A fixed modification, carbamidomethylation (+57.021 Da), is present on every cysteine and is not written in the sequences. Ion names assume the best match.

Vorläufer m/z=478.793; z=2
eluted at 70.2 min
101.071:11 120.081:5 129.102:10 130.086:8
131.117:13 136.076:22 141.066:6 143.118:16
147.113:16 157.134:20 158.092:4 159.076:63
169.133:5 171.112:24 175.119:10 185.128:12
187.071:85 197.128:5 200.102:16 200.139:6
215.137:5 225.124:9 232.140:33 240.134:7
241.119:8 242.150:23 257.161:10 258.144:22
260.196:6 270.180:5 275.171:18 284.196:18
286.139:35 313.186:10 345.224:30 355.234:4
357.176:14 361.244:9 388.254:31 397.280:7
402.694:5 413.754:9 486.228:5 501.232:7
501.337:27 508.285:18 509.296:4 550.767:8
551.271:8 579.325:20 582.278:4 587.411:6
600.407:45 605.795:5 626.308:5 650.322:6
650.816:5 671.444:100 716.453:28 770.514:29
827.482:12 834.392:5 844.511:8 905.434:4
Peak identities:
147.113 → y1
275.171 → y2
388.254 → y3
501.337 → y4
600.407 → y5
671.444 → y6
770.514 → y7
187.071 → b2
286.139 → b3
357.176 → b4
129.102 → y1-H2O
130.086 → y1-NH3
257.161 → y2-H2O
159.076 → a2
258.144 → a3
143.118 → internal-AV-CO
171.112 → internal-AV
242.150 → internal-LQ
270.180 → internal-VAV
284.196 → internal-AVL
355.234 → internal-LLQ
397.280 → internal-AVLL
101.071 → Q immonium
Peptide matches:
1) DAVAVLLQK (99%)
Theoretical neutral mass: 955.5702 Da | Matched intensity: 60% | Bonds covered: 7 of 8 | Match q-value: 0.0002 | Order not fixed by the main ion series: D1-A2

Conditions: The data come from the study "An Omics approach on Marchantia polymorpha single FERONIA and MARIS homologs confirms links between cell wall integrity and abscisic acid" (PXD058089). This sample is of Marchantia polymorpha origin. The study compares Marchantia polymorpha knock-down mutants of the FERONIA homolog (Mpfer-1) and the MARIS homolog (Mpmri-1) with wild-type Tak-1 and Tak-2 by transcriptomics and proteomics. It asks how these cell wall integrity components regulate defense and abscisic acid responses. The sample: run type: fraction series; material: thallus with rhizoids; pooled conditions: Tak-1, Tak-2, Mpfer-1, Mpmri-1; extract: strong cation exchange fractionation; fraction: SCX fraction 5. Protein cleavage by trypsin. Setup: Q Exactive Plus, HCD.